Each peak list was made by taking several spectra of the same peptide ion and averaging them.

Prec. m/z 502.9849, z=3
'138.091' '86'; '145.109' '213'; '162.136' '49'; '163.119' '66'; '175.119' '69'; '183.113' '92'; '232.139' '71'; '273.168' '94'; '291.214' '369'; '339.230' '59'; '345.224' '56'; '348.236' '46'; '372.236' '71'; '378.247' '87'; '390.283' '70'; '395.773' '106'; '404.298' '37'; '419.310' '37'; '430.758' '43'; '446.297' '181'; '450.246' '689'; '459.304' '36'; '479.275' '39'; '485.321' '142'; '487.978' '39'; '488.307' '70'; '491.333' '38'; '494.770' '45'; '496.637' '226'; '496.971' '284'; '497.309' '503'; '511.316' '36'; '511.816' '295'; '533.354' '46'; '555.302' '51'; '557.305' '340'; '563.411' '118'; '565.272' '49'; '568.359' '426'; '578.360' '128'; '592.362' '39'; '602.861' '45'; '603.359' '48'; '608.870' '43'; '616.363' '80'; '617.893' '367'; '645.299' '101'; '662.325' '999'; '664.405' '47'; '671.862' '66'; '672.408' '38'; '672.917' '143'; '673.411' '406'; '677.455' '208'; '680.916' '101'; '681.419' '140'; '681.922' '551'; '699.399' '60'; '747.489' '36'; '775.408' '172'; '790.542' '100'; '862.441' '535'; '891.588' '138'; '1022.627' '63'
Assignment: [+144.1021]-QVLMTLNK[+144.1021]K[+144.1021] (prob. 99%)
Formula: C59[13C]9H123N16[15N]3O16S
Matched intensity: 36%
Cleavages seen: 8 of 8
Order not shown by the fragments: none
Fragment ions: 497.309 (precursor-NH3³⁺); 568.359 (y7²⁺); 291.214 (y1); 617.893 (y8²⁺); 511.816 (y6²⁺); 145.109 (whole tag); 677.455 (y3); 446.297 (y5²⁺); 485.321 (b3); 891.588 (y5); 563.411 (y2); 395.773 (y4²⁺); 790.542 (y4); 273.168 (b1); 616.363 (b4); 372.236 (b2); 1022.627 (y6); 699.399 (b5-H2O); 339.230 (y3²⁺); 608.870 (b8²⁺)

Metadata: Sample organism: Plasmodium falciparum. Ion dissociation was performed by HCD.